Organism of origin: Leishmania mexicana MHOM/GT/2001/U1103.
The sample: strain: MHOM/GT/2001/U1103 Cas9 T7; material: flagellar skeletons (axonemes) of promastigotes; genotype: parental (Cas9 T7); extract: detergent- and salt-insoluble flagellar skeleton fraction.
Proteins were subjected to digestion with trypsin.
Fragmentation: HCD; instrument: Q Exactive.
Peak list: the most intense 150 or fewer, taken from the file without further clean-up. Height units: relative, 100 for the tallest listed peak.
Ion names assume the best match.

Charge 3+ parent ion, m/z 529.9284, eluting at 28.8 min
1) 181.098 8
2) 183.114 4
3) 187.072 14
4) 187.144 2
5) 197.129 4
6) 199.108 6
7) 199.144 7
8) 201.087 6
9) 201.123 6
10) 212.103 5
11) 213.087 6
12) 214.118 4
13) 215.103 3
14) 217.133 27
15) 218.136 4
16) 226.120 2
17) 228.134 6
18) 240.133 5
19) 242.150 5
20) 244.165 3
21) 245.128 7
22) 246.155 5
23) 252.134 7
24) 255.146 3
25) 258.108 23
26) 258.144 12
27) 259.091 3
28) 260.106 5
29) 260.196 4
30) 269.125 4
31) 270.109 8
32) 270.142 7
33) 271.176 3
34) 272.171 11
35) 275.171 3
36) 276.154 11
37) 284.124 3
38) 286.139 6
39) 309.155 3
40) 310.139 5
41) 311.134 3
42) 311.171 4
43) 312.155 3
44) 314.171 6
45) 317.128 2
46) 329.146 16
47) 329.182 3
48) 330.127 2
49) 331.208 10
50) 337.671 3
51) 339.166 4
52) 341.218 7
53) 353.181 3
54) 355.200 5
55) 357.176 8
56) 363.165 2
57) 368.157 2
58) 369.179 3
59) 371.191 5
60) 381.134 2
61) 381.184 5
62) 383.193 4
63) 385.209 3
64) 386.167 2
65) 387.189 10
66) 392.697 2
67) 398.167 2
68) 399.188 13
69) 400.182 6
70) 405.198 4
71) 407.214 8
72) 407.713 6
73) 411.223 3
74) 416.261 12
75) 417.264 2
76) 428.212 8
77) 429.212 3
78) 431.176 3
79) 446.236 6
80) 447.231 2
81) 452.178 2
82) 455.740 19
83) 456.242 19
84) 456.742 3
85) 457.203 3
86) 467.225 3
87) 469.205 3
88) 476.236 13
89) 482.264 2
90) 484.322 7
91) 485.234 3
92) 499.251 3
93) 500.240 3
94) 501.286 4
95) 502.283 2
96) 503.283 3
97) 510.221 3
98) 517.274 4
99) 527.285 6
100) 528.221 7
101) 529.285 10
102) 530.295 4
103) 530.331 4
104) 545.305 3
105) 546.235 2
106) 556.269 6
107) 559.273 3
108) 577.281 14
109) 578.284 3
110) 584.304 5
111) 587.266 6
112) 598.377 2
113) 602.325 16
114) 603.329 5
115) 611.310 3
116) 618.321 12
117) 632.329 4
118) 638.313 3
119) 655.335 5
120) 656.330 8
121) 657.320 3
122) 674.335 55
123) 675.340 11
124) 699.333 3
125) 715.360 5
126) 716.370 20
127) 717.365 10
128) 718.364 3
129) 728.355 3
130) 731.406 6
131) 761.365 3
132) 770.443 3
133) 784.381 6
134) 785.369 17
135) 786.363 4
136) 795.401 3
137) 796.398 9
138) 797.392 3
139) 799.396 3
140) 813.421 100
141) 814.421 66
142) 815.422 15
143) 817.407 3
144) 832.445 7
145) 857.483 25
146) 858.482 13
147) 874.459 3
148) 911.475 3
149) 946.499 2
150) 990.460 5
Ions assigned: 674.335 y6, 258.108 int DAA, 785.369 y7-NH3, 329.146 int DAAA, 577.281 y5, 399.188 int PTAE, 476.236 y4, 258.144 y2-H2O, 675.340 y6 M+1, 276.154 y2, 387.189 y3-H2O, 357.176 int VDAA, 656.330 y6-H2O, 199.144 b2, 314.171 b3, 286.139 int VDA, 527.285 b6, 784.381 y7-H2O, 655.335 b8, 990.460 y9, 260.106 int AGM, 405.198 y3, 214.118 int AAA, 337.671 y6 2+, 559.273 y5-H2O, 385.209 b4, 657.320 y6-NH3, 578.284 y5 M+1, 467.225 y8 2+, 431.176 int TAEE, 392.697 y7-H2O 2+, 330.127 int AEE, 317.128 int GMQ
Rank 1: VVDAAAAGMQPTAEEK
Probability: 99%
PTMs: none
Theoretical neutral mass: 1586.7610 Da
Mass error: +1.5 ppm
Backbone bonds with an ion: 11 of 15
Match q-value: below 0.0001
Organism: Leishmania mexicana
Stretches of unproven order: M9-Q10, E15-K16
Further peaks fit a co-eluting peptide: FPPNGEAVAR [z=2] - 245.128 b2, 246.155 y2, 416.261 y4, 545.305 y5, 602.325 y6, 716.370 y7, 813.421 y8